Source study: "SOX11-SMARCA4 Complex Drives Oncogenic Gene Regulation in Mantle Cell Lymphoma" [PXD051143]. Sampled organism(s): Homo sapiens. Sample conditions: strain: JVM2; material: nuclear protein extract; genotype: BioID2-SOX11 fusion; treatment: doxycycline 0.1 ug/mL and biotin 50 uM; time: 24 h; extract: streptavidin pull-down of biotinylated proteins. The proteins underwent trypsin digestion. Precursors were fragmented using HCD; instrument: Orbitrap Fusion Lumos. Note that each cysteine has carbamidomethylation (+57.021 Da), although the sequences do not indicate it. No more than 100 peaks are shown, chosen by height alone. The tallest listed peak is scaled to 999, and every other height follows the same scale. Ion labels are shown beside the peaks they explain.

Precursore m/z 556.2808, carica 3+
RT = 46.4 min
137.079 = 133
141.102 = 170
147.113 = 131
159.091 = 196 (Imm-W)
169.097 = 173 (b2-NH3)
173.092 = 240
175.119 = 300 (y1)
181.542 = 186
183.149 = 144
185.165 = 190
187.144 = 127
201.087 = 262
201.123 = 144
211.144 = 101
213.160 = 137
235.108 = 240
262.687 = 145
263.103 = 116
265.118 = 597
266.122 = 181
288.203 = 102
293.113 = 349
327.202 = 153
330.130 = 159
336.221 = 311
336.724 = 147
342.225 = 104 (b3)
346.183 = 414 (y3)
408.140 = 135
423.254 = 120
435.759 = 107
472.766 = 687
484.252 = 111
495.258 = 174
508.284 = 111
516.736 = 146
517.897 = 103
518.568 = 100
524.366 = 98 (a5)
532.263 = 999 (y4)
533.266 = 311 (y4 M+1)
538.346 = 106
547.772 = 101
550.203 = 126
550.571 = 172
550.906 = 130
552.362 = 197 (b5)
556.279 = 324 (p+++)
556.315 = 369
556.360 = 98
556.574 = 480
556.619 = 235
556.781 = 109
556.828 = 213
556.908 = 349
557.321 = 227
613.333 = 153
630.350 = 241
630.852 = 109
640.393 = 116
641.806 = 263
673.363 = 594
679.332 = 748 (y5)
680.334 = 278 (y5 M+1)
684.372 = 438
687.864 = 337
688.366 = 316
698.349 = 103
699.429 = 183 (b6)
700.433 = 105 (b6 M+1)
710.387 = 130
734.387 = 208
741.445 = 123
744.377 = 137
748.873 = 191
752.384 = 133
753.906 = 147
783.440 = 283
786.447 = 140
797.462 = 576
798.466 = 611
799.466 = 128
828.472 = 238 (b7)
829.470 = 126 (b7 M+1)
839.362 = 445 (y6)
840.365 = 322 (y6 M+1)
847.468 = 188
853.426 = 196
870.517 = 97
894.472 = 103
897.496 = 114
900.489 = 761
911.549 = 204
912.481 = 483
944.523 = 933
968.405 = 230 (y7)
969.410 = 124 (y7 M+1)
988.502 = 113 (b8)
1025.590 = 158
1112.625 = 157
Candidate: GKRPIFECFWNGR
Reliability: confident, 99%
Molecular formula: C76H111N23O18S | Monoisotopic mass: 1665.8198 Da | Precursor mass error: +0.5 ppm | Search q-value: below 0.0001 | Protein match: Structural maintenance of chromosomes flexible hinge domain-containing protein 1 (SMCHD1, A6NHR9) | Precursor neutral mass: 1665.821 Da
Further peaks fit a co-eluting peptide: AEEVATFFAK (2+, m/z 556.78): y1 at 147.113 | b2 at 201.087 | b3 at 330.130 | y5 at 613.333 | y6 at 684.372 | y7 at 783.440 | y8 at 912.481